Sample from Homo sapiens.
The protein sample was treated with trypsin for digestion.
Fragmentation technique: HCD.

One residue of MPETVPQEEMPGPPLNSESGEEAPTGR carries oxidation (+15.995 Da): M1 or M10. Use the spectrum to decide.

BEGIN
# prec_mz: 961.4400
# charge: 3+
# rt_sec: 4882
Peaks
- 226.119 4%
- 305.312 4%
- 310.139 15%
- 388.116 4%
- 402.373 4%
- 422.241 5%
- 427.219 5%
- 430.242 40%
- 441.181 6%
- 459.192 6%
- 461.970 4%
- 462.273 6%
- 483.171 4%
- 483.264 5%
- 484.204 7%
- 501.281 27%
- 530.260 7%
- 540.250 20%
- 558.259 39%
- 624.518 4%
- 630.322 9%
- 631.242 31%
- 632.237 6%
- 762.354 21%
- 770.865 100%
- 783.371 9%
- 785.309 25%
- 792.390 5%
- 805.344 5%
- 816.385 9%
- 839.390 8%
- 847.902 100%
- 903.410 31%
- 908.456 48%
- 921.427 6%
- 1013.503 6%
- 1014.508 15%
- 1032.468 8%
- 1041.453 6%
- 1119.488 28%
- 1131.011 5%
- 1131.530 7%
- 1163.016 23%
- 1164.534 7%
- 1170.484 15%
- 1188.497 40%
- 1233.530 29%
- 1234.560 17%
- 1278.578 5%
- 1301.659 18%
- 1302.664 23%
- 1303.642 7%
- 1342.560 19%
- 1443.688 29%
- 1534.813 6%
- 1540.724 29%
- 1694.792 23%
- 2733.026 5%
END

Site assignment: M10 (MPETVPQEEM[Oxidation]PGPPLNSESGEEAPTGR). What is seen for b(5) at 558.259, b(7) at 783.371 and y(22)++ at 1163.016 fits M10 and does not fit M1.

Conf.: 90%
Ions assigned: 226.12 = internal PQ | 422.24 = internal PPLN | 427.22 = internal PETV | 430.24 = y(4) | 441.18 = b(4)-H2O | 459.19 = b(4) | 462.27 = internal PGPPL | 483.26 = y(5)-H2O | 484.20 = internal PQEE | 501.28 = y(5) | 530.26 = a(5) | 540.25 = b(5)-H2O | 558.26 = b(5) | 630.32 = y(6) | 631.24 = internal PQEEM[Oxidation] | 762.35 = y(15)-NH3++ | 770.87 = y(15)++ | 783.37 = b(7) | 816.39 = y(8) | 839.39 = y(17)-NH3++ | 847.90 = y(17)++ | 903.41 = y(9) | 921.43 = y(18)++ | 1032.47 = y(10) | 1041.45 = b(9) | 1119.49 = y(11) | 1163.02 = y(22)++ | 1170.48 = b(10)-H2O | 1188.50 = b(10) | 1233.53 = y(12) | 1342.56 = b(12) | 1443.69 = y(14) | 1540.72 = y(15) | 1694.79 = y(17)